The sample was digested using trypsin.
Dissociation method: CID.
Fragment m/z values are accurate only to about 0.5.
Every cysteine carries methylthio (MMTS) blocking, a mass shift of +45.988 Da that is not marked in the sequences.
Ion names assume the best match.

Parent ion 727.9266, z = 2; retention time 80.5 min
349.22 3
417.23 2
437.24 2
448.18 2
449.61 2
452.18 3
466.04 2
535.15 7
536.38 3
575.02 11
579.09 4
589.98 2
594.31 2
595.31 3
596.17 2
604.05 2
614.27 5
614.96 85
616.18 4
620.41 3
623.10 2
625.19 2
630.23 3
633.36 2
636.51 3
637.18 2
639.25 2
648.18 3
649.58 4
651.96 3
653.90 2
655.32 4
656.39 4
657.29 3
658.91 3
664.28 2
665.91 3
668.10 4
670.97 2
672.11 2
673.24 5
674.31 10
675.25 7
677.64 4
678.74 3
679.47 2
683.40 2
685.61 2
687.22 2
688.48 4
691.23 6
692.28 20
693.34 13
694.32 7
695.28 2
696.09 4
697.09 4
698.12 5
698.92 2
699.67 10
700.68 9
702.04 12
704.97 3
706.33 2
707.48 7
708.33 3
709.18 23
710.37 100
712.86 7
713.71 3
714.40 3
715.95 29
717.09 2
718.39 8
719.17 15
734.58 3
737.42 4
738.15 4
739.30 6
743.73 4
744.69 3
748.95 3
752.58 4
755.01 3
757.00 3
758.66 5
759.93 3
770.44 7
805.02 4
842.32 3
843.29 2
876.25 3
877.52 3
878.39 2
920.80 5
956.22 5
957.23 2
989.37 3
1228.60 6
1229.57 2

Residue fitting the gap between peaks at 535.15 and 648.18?
They sit 113.03 apart, and that matches leucine or isoleucine (L/I) (residue mass 113.08).

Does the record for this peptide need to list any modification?
No, nothing to report.

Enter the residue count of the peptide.
It contains 14 residues.

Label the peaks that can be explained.
349.22 = y3 +SDK | 535.15 = y5 +SV | 648.18 = y6 +L | 1228.60 = y12 | 614.96 = y12^2 | 630.23 = y6-H2O | 719.17 = p-H2O^2 | 1229.57 = y12 13C

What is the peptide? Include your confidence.
#1 LLPAAIDLLSVSDK [99%]

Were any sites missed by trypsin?
Missed cleavages: none.

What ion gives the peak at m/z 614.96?
Identity of m/z 614.96: y12^2 - the last 12 residues (PAAIDLLSVSDK), charge 2+.

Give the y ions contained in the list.
y3, y5, y6 and y12.

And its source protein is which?
Probable proline--tRNA ligase, mitochondrial (pars-2, O45869, Caenorhabditis elegans), residues 299 to 312.